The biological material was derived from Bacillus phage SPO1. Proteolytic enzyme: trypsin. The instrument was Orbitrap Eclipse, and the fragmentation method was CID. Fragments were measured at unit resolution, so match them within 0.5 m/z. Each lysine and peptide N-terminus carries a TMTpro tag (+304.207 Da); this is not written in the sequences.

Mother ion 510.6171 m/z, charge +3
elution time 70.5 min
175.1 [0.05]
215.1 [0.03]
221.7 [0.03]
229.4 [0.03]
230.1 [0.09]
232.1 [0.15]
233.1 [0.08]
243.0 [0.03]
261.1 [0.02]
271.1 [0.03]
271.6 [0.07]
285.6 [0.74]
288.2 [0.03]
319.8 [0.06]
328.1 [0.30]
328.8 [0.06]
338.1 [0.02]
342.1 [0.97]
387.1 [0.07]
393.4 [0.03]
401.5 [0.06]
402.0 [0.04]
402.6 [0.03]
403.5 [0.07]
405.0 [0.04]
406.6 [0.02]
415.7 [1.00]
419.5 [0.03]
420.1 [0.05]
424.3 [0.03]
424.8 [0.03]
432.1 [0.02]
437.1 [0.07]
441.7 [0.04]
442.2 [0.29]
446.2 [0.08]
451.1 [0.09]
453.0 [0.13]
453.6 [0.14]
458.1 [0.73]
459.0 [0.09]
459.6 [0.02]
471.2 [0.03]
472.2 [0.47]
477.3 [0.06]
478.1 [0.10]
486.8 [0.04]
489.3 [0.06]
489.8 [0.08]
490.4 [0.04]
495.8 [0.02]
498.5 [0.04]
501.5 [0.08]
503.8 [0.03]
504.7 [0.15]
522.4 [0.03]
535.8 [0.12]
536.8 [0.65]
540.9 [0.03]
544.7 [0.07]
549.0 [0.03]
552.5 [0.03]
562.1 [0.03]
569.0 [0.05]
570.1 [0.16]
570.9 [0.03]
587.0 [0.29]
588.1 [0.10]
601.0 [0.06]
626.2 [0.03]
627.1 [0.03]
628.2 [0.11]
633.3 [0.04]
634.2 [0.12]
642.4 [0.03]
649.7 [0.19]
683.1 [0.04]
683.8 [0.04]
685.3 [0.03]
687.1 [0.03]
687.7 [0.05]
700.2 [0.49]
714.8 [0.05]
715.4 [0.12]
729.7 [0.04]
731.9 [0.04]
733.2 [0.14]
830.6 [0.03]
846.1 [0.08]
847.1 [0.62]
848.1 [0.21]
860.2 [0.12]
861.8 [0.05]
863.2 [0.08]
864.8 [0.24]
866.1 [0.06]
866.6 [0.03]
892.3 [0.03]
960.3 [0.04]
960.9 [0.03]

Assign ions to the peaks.
y2+ 232.1
b2++ 285.6
b3++ 342.1
b4++ 415.7
b1+ 442.2
y4+ 458.1
y4+ iso1 459.0
b5++ 472.2
parent-H2O+++ 504.7
y9-H2O++ 535.8
b6++ 536.8
b2+ or y5-NH3+ 570.1
y5+ 587.0
y5+ iso1 588.1
b8++ 649.7
y6+ 700.2
y7+ 847.1
y7+ iso1 848.1
y8+ 960.3

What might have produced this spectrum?
HQIFLEPEGR
Est. probability: 0.99
Could also be: none

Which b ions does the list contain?
b1, b2, b3, b4, b5, b6 and b8.

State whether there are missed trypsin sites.
Zero.

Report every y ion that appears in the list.
y2, y4, y5, y6, y7 and y8.

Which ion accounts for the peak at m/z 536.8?
m/z 536.8 corresponds to b6++, i.e. the first 6 residues (HQIFLE), charge 2+.